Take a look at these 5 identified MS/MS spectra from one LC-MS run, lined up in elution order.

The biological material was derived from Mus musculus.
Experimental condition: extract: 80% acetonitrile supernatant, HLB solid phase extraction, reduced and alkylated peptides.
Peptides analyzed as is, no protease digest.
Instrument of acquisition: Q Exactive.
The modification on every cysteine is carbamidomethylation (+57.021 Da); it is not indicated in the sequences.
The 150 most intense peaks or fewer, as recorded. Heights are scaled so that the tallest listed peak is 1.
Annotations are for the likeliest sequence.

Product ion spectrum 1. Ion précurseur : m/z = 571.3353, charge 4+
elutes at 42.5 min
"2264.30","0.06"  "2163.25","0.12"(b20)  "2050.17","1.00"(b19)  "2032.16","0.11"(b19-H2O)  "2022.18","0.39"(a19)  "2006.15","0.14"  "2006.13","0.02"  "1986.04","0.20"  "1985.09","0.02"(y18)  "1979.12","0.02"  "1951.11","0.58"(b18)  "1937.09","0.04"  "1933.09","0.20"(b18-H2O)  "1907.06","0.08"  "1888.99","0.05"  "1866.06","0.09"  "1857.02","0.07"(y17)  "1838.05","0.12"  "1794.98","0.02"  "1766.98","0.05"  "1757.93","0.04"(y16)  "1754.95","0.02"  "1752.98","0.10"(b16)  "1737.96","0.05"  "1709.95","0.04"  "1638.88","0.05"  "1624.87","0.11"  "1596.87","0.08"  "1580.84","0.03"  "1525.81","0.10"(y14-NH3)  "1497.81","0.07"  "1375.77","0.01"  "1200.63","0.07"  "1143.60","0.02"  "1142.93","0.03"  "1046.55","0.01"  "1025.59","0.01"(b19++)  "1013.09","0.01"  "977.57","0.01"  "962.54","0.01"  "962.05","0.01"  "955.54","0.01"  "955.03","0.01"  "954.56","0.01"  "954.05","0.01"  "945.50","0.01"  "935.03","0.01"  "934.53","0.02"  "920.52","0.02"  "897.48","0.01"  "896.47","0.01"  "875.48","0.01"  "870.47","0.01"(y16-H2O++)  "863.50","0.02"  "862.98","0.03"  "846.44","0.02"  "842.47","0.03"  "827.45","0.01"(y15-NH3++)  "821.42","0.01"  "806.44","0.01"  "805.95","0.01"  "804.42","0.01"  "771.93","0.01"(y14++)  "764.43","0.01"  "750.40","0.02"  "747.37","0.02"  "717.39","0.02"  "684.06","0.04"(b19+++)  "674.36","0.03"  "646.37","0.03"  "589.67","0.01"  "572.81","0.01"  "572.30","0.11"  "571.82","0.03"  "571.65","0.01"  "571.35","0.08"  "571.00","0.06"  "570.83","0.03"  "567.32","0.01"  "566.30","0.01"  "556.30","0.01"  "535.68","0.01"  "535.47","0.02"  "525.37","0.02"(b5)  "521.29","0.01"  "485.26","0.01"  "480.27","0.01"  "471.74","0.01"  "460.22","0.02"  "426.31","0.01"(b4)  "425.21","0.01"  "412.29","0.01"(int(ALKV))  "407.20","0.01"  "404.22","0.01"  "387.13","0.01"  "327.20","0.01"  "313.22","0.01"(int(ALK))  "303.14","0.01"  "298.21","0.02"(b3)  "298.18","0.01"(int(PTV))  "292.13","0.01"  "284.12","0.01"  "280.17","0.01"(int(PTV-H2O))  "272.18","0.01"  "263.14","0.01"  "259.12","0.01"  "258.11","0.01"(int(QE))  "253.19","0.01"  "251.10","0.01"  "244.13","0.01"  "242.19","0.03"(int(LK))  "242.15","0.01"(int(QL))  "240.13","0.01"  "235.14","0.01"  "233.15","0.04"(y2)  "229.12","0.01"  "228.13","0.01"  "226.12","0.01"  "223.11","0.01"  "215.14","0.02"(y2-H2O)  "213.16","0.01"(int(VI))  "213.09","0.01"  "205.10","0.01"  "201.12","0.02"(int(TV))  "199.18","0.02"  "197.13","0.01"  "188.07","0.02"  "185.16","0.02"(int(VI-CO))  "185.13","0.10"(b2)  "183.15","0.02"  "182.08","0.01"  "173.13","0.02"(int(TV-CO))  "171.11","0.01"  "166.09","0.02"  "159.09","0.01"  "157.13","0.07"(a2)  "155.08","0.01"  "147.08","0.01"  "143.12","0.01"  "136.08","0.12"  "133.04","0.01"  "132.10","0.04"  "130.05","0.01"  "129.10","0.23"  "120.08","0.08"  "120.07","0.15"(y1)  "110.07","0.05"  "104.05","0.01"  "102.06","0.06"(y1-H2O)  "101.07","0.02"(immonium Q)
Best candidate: IALKVSQLQERTGRTAPTVIT
Est. probability: 0.90
Other possibilities: none in contention
Mods: none
Theoretical neutral mass: 2281.3118 Da
Precursor neutral mass: 2281.312 Da

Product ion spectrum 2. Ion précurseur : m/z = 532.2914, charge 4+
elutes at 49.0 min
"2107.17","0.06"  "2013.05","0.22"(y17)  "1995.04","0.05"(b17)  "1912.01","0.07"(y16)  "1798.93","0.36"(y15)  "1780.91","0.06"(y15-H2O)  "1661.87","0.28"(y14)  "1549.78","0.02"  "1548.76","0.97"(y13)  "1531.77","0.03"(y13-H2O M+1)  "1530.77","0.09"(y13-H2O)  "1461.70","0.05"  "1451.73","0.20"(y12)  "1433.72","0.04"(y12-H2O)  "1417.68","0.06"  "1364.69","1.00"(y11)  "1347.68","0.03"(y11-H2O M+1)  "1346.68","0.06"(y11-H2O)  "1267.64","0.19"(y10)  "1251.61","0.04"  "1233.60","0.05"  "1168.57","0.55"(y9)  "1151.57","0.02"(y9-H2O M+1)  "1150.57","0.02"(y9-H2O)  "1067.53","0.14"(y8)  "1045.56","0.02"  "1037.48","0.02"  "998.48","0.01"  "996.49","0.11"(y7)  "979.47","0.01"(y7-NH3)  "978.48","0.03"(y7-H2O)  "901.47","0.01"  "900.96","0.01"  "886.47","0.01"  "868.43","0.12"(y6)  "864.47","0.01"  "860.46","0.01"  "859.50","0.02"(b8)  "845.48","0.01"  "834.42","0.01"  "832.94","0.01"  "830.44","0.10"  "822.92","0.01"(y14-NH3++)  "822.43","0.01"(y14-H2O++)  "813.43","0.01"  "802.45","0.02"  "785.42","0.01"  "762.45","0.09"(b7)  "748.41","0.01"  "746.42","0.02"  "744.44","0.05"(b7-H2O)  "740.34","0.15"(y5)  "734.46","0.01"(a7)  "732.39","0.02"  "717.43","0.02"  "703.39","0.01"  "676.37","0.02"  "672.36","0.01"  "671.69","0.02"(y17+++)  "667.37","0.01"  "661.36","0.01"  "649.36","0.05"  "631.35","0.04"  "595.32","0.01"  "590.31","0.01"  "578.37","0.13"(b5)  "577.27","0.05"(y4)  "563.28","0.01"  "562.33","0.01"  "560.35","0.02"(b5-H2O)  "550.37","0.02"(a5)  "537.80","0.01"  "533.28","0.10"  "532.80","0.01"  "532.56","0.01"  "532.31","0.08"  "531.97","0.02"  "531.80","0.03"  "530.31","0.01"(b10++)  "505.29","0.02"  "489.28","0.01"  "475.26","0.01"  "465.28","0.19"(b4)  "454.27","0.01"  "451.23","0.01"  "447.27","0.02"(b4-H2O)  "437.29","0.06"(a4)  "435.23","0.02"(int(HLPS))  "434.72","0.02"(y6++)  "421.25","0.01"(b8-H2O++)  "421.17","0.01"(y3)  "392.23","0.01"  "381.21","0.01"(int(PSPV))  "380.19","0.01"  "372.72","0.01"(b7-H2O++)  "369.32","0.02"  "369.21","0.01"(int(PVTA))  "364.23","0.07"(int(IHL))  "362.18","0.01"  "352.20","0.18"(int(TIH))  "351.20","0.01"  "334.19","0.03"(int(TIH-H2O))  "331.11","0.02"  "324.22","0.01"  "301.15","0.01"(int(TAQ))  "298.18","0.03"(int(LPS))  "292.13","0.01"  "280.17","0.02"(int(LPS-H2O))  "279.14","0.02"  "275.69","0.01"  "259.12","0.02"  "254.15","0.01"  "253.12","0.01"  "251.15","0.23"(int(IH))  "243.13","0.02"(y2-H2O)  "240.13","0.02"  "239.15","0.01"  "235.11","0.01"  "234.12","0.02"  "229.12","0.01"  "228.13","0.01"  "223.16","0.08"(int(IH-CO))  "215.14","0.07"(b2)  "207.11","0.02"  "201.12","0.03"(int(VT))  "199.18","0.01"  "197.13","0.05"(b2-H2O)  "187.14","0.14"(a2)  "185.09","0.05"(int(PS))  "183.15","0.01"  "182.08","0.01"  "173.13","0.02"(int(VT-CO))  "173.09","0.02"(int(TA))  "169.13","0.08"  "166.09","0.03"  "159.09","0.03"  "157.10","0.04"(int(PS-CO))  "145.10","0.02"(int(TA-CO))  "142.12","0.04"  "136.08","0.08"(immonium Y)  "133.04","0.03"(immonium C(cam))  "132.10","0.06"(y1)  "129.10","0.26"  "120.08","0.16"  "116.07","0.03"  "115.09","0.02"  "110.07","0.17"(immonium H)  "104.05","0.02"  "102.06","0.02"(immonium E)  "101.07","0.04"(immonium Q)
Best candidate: ITIHLPSPVTAQKYRCEL
Est. probability: 0.99
Other possibilities: none in contention
Mods: only the fixed ones
Theoretical neutral mass: 2125.1354 Da
Precursor neutral mass: 2125.136 Da

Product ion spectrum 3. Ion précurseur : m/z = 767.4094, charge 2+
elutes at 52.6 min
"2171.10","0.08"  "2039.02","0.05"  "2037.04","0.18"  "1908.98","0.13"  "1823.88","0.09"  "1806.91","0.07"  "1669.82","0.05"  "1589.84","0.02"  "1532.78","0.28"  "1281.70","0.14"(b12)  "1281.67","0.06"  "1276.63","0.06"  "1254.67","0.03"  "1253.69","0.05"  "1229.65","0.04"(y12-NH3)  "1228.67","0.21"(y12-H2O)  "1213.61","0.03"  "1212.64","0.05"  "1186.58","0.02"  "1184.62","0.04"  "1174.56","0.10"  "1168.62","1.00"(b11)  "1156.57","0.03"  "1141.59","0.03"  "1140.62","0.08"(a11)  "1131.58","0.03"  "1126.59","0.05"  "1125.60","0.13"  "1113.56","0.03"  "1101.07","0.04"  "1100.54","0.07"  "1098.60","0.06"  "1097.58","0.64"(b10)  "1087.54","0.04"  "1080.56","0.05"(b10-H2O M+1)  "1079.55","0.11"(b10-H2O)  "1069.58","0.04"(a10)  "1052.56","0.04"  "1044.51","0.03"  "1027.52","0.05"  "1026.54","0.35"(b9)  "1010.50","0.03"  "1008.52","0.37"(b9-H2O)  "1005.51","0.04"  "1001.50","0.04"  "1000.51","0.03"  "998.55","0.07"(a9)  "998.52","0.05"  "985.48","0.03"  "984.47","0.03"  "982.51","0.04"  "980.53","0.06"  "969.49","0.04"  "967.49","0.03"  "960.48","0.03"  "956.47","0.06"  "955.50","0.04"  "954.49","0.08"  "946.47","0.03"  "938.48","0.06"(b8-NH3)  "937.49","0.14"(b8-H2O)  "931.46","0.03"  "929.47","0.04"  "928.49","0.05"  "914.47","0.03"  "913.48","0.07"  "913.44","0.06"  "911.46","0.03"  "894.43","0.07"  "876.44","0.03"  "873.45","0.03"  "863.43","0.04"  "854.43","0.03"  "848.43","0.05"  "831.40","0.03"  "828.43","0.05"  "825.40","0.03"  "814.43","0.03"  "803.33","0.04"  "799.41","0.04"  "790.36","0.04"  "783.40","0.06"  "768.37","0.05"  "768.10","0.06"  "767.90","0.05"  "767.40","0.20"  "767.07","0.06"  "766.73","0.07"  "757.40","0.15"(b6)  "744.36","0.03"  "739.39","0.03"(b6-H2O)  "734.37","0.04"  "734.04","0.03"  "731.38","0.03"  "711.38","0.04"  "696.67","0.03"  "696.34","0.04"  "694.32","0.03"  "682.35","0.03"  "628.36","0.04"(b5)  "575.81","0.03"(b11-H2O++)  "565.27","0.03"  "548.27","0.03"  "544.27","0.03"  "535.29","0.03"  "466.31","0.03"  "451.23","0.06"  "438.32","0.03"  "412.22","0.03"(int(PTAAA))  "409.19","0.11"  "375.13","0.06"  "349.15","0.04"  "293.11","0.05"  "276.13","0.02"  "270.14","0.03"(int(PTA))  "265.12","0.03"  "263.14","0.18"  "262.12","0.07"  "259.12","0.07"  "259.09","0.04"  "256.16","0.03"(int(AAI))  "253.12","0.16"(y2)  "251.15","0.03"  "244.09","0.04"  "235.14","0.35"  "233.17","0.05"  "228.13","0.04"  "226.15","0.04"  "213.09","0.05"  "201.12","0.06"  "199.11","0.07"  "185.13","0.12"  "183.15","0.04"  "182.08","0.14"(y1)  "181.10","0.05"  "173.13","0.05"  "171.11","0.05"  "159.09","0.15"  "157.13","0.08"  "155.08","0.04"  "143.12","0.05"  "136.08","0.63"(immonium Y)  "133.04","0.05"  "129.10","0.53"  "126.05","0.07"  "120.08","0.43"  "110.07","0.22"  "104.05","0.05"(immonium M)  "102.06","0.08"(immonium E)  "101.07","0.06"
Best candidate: MRIINEPTAAAIAY
Est. probability: 0.99
Other possibilities: none in contention
Mods: none
Theoretical neutral mass: 1532.8021 Da
Precursor neutral mass: 1532.804 Da

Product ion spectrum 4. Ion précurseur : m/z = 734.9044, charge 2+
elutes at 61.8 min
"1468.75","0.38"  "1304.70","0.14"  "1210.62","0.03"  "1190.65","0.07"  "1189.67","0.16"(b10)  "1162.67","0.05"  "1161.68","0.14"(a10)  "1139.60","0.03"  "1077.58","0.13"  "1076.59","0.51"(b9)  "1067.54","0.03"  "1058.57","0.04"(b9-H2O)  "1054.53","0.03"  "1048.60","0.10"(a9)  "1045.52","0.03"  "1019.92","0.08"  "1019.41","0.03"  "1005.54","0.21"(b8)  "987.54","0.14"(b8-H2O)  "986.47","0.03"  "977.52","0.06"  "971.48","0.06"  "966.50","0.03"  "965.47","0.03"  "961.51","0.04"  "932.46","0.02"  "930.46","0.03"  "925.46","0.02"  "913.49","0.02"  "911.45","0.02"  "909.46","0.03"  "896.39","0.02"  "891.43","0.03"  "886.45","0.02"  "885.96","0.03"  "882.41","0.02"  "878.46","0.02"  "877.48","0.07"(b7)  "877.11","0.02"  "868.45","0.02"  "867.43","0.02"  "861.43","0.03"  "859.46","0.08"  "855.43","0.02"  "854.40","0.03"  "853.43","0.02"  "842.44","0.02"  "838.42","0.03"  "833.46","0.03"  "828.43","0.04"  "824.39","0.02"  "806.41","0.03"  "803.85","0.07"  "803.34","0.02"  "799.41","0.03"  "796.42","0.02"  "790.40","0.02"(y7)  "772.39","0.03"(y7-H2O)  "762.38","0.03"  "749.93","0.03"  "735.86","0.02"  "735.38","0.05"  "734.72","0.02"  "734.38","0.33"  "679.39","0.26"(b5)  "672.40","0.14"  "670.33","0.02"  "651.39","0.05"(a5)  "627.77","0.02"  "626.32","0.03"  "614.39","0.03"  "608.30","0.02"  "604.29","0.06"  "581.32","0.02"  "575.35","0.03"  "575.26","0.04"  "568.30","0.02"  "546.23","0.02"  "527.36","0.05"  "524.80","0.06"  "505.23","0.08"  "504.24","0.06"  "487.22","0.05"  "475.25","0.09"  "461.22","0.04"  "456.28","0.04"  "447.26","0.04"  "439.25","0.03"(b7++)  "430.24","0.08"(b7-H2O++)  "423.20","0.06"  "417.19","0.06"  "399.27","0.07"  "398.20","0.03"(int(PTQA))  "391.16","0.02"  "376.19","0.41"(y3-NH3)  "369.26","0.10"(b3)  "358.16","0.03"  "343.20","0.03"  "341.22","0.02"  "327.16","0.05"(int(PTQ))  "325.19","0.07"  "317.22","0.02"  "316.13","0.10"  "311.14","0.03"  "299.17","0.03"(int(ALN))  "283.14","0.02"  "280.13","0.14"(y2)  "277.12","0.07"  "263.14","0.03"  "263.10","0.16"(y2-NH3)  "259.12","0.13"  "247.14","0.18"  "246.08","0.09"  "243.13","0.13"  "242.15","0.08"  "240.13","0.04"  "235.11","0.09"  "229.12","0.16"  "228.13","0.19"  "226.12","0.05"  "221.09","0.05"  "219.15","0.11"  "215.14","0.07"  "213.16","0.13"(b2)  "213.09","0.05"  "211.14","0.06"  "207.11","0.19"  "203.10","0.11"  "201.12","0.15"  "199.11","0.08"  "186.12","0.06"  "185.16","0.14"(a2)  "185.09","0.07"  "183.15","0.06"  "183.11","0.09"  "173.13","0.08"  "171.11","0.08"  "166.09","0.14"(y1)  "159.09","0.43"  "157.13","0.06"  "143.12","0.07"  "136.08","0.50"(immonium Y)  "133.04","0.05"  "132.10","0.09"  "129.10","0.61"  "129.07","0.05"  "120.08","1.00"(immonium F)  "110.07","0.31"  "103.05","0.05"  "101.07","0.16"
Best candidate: VIRYFPTQALNF
Est. probability: 0.99
Other possibilities: none in contention
Mods: none
Theoretical neutral mass: 1467.7874 Da
Precursor neutral mass: 1467.794 Da

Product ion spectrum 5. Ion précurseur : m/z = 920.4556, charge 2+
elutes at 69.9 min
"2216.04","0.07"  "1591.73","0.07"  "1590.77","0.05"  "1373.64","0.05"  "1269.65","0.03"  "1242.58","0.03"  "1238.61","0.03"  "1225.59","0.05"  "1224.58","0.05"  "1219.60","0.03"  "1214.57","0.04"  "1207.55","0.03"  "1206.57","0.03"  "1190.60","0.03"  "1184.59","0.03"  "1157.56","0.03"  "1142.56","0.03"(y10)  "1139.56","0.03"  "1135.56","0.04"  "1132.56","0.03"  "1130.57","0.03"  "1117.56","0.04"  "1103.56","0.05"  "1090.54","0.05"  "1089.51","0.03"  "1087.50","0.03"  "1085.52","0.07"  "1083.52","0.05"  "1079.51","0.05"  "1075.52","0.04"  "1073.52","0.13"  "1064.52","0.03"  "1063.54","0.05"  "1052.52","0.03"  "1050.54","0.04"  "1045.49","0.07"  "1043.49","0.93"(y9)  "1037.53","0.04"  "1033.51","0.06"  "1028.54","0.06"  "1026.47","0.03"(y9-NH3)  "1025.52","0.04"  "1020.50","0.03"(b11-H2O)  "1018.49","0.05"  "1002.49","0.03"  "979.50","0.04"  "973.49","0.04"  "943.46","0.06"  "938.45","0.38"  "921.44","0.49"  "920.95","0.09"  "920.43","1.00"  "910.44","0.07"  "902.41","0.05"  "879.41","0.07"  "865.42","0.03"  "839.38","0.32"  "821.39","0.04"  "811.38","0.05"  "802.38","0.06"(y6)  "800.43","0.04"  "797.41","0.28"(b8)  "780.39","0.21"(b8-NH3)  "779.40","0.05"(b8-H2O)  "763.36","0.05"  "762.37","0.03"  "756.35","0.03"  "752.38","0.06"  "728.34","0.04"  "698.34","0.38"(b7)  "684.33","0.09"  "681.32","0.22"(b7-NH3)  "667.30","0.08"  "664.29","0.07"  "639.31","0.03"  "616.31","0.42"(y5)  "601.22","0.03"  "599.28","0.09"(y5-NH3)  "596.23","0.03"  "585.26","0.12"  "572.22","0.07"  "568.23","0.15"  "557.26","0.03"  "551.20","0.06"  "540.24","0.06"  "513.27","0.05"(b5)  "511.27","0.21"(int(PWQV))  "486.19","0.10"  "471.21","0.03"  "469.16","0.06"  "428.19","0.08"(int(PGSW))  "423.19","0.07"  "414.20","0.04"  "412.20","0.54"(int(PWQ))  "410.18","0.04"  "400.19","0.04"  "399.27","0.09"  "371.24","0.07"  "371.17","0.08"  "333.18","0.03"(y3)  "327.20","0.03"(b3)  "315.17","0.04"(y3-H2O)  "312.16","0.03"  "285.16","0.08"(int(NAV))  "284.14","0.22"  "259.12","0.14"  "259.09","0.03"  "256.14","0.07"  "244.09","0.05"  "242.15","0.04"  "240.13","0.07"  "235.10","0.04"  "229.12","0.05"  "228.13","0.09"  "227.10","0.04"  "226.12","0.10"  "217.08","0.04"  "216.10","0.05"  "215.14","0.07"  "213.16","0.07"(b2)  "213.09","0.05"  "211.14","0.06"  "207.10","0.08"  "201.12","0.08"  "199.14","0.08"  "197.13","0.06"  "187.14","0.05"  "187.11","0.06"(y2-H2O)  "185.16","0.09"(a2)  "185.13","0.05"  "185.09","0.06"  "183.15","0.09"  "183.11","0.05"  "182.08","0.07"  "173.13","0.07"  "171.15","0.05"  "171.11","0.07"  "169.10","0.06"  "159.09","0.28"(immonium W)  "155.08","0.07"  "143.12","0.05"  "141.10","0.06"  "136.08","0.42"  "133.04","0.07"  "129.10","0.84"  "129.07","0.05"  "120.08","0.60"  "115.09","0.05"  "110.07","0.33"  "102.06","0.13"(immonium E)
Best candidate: IVNGENAVPGSWPWQVS
Est. probability: 0.90
Other possibilities: none in contention
Mods: none
Theoretical neutral mass: 1838.8951 Da
Precursor neutral mass: 1838.897 Da